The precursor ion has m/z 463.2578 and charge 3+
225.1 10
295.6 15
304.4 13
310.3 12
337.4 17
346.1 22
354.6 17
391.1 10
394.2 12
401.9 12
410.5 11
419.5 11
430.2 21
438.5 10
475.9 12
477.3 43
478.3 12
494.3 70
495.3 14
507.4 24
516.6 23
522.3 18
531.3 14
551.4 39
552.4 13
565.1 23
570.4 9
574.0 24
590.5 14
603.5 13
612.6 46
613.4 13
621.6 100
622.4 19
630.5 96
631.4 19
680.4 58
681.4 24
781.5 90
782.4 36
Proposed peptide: KLDHLTELQYK [high]
Mods: none
Chemical formula: C63H102N16O19
Calculated mass: 1386.7507 Da
Bonds covered: 10 of 10
From protein: peptide-methionine (R)-S-oxide reductase (pmsR, Q600B0)
Protein positions: 6-16
Order not shown by the fragments: none
Assignments: 225.1 b2-NH3 | 304.4 b5(2+) | 310.3 y2 | 410.5 b7-H2O(2+) | 419.5 b7(2+) | 475.9 b8(2+) | 477.3 b4-NH3 | 478.3 b4-NH3 isotope | 494.3 b4 | 495.3 b4 isotope | 516.6 y8(2+) | 551.4 y4 | 552.4 y4 isotope | 574.0 y9(2+) | 612.6 b10-H2O(2+) | 621.6 b10(2+) | 630.5 y10(2+) | 680.4 y5 | 681.4 y5 isotope | 781.5 y6 | 782.4 y6 isotope

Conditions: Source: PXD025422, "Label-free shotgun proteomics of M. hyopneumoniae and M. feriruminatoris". Species listed for the study: Mesomycoplasma hyopneumoniae 232 and Mycoplasma feriruminatoris. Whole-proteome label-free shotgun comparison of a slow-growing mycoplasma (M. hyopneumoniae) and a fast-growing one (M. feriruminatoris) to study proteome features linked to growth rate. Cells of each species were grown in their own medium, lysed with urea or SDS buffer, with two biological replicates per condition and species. Conditions of this sample: strain: 232; material: cells; medium: Hayflick medium without glucose with 0.5% sodium pyruvate; time: 48 h growth. Cleaved with trypsin. Measured on LTQ Orbitrap Velos (CID). Low-resolution MS/MS; allow 0.5 m/z on fragment masses.